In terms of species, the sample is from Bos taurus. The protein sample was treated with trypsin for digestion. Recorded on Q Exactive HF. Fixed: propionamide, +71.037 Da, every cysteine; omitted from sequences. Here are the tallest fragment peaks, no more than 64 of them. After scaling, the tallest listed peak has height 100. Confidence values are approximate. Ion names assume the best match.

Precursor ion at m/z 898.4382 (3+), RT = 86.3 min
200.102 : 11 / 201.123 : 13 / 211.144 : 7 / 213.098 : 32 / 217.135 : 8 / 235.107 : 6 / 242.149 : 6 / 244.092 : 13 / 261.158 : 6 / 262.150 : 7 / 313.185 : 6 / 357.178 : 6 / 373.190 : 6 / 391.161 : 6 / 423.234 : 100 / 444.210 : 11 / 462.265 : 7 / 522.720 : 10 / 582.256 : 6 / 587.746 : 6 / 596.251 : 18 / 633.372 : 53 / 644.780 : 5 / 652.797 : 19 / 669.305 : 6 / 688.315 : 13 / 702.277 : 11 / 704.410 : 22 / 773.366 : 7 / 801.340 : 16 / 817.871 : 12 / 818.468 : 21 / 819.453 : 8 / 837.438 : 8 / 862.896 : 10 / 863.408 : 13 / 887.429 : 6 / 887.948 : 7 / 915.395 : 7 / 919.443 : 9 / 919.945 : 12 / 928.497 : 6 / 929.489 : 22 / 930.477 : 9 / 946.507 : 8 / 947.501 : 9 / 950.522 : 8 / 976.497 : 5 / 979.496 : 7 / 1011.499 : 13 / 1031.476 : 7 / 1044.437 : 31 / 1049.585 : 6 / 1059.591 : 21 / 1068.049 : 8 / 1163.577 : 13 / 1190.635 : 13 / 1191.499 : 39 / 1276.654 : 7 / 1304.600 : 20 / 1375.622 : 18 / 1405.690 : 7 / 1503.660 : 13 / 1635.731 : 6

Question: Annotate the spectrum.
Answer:
y2 +GH	213.098
y4 +PL	423.234
y6 +PL	633.372
y7 +A	704.410
y8 +N	818.468
y9 +Q	946.507
y10 +L	1059.591
y11 +M	1190.635
b6	702.277
b7 +V	801.340
b8 +N	915.395
b9 +E	1044.437
b9++	522.720
b10 +F	1191.499
b10++	596.251
b11 +L	1304.600
b11++	652.797
b12 +A	1375.622
b12++	688.315
b13 +Q	1503.660
b14++ +M	817.871
y9-NH3	929.489
y21-H2O++	1163.577
b10-NH3++	587.746
a2	235.107
internal AQ	200.102
internal PL	211.144
internal LQ	242.149
internal NE	244.092
internal FL	261.158
internal LAQ	313.185
internal QML	373.190
internal NEF	391.161

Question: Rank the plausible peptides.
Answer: DFSSHQVNEFLAQMLQNAPLPLGH
Confidence: confident
Other contenders: -

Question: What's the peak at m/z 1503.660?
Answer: For m/z 1503.660, the assignment is b13: the first 13 residues (DFSSHQVNEFLAQ), charge 1+.

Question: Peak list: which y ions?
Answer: y2, y4, y6, y7, y8, y9, y10 and y11.